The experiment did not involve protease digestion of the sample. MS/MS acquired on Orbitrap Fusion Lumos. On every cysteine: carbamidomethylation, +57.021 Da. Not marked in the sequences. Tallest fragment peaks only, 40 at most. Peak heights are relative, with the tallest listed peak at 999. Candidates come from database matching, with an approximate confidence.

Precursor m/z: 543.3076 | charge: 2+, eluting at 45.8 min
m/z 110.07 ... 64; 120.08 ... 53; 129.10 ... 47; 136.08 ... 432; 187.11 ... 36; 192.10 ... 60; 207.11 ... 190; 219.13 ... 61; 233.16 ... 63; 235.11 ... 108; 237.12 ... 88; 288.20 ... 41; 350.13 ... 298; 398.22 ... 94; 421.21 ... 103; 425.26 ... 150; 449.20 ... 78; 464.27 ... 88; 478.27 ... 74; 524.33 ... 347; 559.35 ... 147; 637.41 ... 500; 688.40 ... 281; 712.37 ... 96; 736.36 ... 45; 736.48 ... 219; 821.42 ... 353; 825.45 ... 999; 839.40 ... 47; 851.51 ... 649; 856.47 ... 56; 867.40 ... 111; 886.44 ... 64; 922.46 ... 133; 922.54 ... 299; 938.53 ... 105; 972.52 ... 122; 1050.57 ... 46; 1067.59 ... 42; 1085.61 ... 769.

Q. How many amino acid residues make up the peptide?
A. 9 residues long.

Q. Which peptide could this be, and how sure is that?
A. YADVIVHRL
Conf.: near certain

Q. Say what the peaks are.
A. 110.07 -> imm(H); 136.08 -> imm(Y); 207.11 -> a2; 235.11 -> b2; 288.20 -> y2; 350.13 -> b3; 421.21 -> a4; 425.26 -> y3; 449.20 -> b4; 524.33 -> y4; 637.41 -> y5; 736.48 -> y6; 851.51 -> y7; 922.54 -> y8; 1085.61 -> prec

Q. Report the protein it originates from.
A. Exosome complex exonuclease RRP44 (DIS3, Q9Y2L1, Homo sapiens), residues 782 to 790.

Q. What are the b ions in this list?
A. b2, b3 and b4.